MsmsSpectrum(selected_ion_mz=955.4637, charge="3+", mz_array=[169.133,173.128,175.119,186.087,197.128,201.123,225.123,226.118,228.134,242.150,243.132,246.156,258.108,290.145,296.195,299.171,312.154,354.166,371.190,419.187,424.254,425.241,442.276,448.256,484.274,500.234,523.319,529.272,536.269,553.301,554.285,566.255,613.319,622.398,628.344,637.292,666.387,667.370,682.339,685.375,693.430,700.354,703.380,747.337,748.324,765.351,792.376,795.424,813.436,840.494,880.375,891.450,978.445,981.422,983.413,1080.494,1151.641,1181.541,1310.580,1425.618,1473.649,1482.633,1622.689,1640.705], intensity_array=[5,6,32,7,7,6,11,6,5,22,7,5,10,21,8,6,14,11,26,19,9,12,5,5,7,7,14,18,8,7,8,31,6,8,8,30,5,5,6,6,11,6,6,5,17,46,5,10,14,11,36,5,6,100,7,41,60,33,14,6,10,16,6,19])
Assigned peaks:
  981.422 y8
  765.351 y6
  1080.494 y9
  880.375 y7
  1181.541 y10
  175.119 y1
  566.255 y4
  637.292 y5
  371.190 b3
  242.150 b2
  290.145 y2
  1640.705 y15
  419.187 y3
  748.324 y6-NH3
  1482.633 y13
  1310.580 y11
  813.436 b7
  354.166 b3-NH3
  225.123 b2-NH3
  258.108 int. QE
  795.424 b7-H2O
  243.132 int. EL
  500.234 int. QELE
  484.274 b4
  186.087 int. AN
  613.319 b5
  1622.689 y15-H2O
  682.339 b6-H2O
  201.123 int. SL
  1425.618 y12
  299.171 int. IAN
  700.354 b6
  173.128 int. SL-CO
  228.134 int. NL
  747.337 y6-H2O
Match: LQELESLIANLGTGDETVTDQAFEDR - very high
Modified residues: none
Theoretical neutral mass: 2863.3723 Da
Precursor mass error: -1.1 ppm
Share of listed intensity explained: 70%
Residues whose order the peaks leave open: L1-Q2, I8-L11, G12-T13

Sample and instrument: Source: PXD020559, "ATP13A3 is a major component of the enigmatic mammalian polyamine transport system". Sample from Cricetulus griseus. Experimental condition: strain: CHO cells; material: cells; extract: membrane fraction. Proteins were cut into peptides with trypsin. Mass spectrometer used: Q Exactive HF. Peaks come from MaxQuant's processed lists, in which most multiply charged fragments are given as 1+.